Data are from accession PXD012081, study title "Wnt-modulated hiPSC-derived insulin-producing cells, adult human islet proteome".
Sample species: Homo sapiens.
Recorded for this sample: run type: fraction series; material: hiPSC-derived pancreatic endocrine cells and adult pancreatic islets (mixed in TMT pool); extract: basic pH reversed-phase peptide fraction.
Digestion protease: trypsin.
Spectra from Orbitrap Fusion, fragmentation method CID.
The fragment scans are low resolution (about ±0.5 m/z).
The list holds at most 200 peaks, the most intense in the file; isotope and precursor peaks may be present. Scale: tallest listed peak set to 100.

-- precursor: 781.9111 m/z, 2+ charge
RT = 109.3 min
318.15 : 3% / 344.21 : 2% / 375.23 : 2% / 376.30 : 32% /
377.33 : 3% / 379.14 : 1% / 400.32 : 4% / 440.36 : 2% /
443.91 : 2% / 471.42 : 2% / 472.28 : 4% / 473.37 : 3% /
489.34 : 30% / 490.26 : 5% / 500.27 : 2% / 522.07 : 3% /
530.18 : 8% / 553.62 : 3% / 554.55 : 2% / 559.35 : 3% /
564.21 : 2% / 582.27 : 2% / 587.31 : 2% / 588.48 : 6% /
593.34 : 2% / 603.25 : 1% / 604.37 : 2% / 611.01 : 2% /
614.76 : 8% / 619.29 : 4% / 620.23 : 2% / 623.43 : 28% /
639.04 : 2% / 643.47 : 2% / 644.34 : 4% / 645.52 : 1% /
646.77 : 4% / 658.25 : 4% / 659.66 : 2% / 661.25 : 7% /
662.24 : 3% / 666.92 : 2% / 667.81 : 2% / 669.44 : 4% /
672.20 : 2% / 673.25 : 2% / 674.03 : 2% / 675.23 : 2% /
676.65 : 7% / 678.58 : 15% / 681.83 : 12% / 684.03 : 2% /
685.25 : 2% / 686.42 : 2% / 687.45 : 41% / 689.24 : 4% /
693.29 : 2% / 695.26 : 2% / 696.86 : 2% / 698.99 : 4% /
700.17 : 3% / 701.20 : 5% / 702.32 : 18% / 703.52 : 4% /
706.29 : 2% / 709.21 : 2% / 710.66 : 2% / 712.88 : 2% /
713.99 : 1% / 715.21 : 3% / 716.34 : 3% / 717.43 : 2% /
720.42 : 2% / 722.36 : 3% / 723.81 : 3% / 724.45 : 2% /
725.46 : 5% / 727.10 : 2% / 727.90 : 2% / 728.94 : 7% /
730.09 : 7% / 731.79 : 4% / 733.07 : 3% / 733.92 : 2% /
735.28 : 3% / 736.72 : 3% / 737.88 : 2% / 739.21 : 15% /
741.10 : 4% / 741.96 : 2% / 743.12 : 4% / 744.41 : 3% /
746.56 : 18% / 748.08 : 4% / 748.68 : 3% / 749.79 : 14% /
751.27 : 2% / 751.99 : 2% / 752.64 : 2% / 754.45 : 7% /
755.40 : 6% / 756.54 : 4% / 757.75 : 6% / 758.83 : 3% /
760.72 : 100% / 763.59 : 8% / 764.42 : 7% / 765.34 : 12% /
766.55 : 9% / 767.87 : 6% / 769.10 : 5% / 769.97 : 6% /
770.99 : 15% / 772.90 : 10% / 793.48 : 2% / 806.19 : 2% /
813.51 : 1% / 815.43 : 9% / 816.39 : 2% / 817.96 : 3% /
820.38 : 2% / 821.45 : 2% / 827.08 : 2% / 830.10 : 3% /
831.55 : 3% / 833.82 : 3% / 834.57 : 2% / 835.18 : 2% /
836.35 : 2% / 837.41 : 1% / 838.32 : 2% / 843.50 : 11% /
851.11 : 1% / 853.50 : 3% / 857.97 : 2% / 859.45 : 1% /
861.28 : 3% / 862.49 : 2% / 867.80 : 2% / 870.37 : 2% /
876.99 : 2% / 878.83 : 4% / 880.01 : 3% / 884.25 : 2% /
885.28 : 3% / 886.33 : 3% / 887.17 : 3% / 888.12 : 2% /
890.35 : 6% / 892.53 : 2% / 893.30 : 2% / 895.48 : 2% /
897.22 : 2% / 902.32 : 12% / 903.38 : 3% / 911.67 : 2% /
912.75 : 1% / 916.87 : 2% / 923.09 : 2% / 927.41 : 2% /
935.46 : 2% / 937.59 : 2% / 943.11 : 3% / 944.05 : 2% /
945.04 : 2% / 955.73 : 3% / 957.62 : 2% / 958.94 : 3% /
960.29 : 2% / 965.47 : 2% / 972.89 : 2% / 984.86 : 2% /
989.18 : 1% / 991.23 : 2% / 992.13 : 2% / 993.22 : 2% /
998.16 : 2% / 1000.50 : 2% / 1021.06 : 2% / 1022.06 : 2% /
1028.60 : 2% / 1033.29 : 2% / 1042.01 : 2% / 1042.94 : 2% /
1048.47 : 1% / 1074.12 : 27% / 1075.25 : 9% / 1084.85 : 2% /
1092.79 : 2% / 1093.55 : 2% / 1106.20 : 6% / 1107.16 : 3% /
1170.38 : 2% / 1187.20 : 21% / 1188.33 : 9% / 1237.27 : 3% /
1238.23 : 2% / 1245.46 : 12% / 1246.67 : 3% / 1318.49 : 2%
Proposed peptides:
1) (ac)-M(ox)QPDMSLNVIK(tmt) - 0.99
Mods: acetylation on the N-terminus, oxidation on M1 and a TMT 6/10/11-plex tag on K11; Molecular formula: C64[13C]4H116N15[15N]O21S2; Theoretical neutral mass: 1561.8047 Da; Precursor error: +1.9 ppm; Explained intensity: 30%; Cleavages seen: 7 of 10; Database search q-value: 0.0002; Protein match: Receptor-interacting serine/threonine-protein kinase 1 (RIPK1, Q13546); Location: 1-11; Precursor neutral mass: 1561.808 Da; Order not shown by the fragments: P3-M5, N8-V9
Fragment matches: y1 +K(tmt) 376.30; y2 +I 489.34; y4 +NV 702.32; y5 +L 815.43; y6 +S 902.32; y9 +PDM 1245.46; y9^2+ 623.43; y10^2+ +Q 687.45; b6 748.08; b7 +L 861.28; b9 +NV 1074.12; b10 +I 1187.20; b6-H2O 730.09; b10-NH3 1170.38; precursor-H2O^2+ 772.90; y1 iso1 377.33; y2 iso1 490.26; y5 iso1 816.39; y6 iso1 903.38; b9 iso1 1075.25; b10 iso1 1188.33